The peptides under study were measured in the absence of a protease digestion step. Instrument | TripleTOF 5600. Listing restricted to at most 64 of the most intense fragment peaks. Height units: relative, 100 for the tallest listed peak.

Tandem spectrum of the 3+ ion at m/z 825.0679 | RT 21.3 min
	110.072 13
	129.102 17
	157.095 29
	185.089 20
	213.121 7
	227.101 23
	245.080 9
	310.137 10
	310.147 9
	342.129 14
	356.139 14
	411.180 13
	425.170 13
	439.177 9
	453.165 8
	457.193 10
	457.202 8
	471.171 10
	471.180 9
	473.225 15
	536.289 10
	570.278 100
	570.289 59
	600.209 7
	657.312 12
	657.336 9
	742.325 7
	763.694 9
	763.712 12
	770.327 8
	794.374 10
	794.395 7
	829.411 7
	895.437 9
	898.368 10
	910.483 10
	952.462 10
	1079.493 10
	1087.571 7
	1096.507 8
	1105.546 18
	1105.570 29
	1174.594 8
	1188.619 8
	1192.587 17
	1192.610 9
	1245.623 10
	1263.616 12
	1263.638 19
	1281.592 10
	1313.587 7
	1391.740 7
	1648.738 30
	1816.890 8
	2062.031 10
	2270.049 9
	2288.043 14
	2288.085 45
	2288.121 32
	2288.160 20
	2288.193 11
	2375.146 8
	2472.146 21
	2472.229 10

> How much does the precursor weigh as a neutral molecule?
Take the m/z, subtract 1.00728, multiply what remains by 3, and you get 2472.182 Da.

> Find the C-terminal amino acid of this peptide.
Leucine or isoleucine, written L/I.

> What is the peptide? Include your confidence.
{"PSPEEDEGIQKASPLTHSPPDEL": "very strong, 99%"}

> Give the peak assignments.
imm(H) (110.07), a2 (157.10), b2 (185.09), int(PPD) (310.14), int(PDE) (342.13), b4 (411.18), int(PPDE) (439.18), int(PEED) (471.17), y4 (473.23), int(PLTHS) (536.29), y5 (570.28), int(PEEDE) (600.21), y6 (657.31), y21^3 (763.69), y7 (794.37), y8 (895.44), b18^2 (952.46), y10-H2O (1087.57), y20^2 (1096.51), y10 (1105.55), y11-H2O (1174.59), y11 (1192.59), y12-H2O (1245.62), y12 (1263.62), b12 (1281.59), y13 (1391.74), b17 (1816.89)